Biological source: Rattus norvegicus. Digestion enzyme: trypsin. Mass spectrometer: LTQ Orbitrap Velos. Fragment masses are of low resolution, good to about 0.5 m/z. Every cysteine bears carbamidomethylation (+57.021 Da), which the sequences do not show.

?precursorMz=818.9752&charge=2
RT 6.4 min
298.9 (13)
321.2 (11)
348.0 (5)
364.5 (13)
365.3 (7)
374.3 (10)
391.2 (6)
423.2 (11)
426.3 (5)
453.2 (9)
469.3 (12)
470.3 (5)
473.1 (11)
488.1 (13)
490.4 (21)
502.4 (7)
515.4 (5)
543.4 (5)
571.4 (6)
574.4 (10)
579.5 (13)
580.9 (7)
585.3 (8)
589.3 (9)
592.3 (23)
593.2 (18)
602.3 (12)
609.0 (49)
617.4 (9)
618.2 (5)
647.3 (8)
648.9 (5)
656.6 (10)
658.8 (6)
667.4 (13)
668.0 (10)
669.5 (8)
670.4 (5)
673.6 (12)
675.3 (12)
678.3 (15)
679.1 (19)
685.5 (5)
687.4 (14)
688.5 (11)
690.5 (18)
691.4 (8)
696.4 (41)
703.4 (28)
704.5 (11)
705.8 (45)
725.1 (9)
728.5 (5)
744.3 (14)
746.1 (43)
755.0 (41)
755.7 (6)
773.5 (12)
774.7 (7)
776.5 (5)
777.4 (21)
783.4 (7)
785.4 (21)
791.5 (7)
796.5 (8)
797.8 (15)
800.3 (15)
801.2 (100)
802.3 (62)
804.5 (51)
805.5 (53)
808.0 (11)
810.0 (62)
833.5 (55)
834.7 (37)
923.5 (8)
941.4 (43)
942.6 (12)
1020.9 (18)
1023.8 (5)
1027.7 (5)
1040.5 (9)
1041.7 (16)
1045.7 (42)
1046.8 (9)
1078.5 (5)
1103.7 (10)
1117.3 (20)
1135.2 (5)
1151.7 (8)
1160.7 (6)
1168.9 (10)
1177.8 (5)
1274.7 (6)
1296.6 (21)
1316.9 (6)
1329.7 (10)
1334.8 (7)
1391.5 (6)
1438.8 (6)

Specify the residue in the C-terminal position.
R = arginine.

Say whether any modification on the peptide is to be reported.
Nope.

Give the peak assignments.
prec-H2O++ 810.0, b(7) 833.5, y(7) 804.5, y(9) 1045.7, b(7) isotope 834.7, y(6) 703.4, b(5) 592.3, b(6)-H2O 687.4, y(6) isotope 704.5, b(5)-H2O 574.4, y(9) isotope 1046.8, y(10)++ 580.9, y(10) 1160.7, y(6)-H2O 685.5, y(9)-H2O 1027.7, y(4) 515.4

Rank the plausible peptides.
IYLSDLKTSTRALR
Confidence: 0.99

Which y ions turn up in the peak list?
y4, y6, y7, y9 and y10.

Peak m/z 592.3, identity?
The peak at m/z 592.3 comes from b(5), that is, the first 5 residues (IYLSD), charge 1+.

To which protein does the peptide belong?
Autogenous vein graft remodeling associated protein 3 (AVGR3, Q2KTB9), residues 294 to 307.